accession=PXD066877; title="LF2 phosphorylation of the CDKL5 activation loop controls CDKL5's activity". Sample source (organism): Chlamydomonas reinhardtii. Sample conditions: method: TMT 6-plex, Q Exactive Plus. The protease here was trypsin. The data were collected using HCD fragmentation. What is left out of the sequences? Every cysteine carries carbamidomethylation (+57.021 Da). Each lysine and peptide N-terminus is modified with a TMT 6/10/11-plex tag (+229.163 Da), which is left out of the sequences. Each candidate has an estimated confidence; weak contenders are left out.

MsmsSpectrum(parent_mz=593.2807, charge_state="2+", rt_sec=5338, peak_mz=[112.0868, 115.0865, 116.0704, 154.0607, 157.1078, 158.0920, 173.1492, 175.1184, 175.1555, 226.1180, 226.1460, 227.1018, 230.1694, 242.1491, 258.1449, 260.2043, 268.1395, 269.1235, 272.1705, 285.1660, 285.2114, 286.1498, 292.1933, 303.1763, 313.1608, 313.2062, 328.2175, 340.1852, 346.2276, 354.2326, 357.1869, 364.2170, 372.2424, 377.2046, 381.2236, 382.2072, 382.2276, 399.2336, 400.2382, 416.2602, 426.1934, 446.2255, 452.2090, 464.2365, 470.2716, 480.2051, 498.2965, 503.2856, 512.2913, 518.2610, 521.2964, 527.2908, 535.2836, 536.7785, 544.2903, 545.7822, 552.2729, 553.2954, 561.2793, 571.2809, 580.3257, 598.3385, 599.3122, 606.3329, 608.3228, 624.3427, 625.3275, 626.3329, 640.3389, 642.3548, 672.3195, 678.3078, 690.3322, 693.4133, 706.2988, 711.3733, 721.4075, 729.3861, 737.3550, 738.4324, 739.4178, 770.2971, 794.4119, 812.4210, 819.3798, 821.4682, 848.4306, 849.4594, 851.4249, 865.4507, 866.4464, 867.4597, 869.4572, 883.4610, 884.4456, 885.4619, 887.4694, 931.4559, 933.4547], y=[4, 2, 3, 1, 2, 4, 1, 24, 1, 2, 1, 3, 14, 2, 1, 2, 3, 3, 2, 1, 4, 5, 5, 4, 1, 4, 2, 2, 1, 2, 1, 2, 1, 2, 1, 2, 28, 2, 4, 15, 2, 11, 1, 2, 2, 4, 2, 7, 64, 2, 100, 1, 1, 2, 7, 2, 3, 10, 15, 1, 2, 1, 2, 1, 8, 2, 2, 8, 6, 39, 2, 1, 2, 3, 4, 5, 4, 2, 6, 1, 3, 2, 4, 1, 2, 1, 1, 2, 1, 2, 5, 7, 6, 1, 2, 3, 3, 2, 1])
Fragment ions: 112.0868 [Imm-R-NH3], 157.1078 [y1-H2O], 158.0920 [y1-NH3], 175.1184 [y1], 230.1694 [tag ion], 285.1660 [y2-H2O], 286.1498 [y2-NH3], 303.1763 [y2], 340.1852 [PEL internal], 377.2046 [b1], 399.2336 [y3-NH3], 416.2602 [y3], 446.2255 [b2-H3PO4], 480.2051 [b2-CH4SO], 527.2908 [y4-H2O], 544.2903 [p-H3PO4++], 561.2793 [p-CH4SO++], 624.3427 [y5-H2O], 625.3275 [y5-NH3], 642.3548 [y5], 672.3195 [b4-H3PO4], 706.2988 [b4-CH4SO], 711.3733 [y6-H3PO4], 770.2971 [b4], 819.3798 [b5-CH4SO]
Ranking:
1. M(ox)S(ph)PELQR - 99%
Chemical formula: C43[13C]4H82N12[15N]O18PS; Calculated monoisotopic mass: 1184.5464 Da; Precursor error: +0.4 ppm; Share of listed intensity explained: 32%; Bond coverage: 5 of 6; Protein match: Uncharacterized protein (CHLRE_11g467580v5, A0A2K3D7D0); Measured neutral mass: 1184.547 Da; Order not shown by the fragments: P3-E4